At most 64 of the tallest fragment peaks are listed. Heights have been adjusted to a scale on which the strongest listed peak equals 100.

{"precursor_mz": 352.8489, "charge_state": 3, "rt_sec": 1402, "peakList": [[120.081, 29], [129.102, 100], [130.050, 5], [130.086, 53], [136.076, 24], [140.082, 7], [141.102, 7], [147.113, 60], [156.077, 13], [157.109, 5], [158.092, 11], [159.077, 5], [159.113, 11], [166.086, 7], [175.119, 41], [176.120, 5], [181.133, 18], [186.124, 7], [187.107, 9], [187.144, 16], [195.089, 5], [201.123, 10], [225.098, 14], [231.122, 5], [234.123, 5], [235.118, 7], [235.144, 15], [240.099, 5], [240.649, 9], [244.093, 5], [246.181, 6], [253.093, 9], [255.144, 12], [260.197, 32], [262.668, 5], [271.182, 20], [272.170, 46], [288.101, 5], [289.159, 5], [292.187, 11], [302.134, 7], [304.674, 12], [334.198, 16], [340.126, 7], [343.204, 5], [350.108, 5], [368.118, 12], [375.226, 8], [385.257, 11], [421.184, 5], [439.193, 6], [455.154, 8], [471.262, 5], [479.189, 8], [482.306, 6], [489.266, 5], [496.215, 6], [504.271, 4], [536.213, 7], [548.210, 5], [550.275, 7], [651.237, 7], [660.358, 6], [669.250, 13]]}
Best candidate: KDDHSVDIK, low; else KDDHSVDLK, low
Measured neutral mass: 1055.525 Da
Fragment assignments for the first candidate: y1 = 147.11; y2 = 260.20; y3 = 375.23; b4 = 496.22; y1-H2O = 129.10; y1-NH3 = 130.09; b4-NH3 = 479.19; b4-NH3++ = 240.10; int(SVD) = 302.13; int(DHS) = 340.13; int(DDH) = 368.12; int(DHSV) = 439.19; int(DDHS) = 455.15

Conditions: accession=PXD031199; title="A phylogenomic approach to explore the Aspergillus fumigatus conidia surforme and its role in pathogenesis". Sample details: material: conidial surface peptides (trypsin shaving); medium: potato dextrose agar. Proteins were cut into peptides with trypsin. These spectra were measured on Q Exactive HF.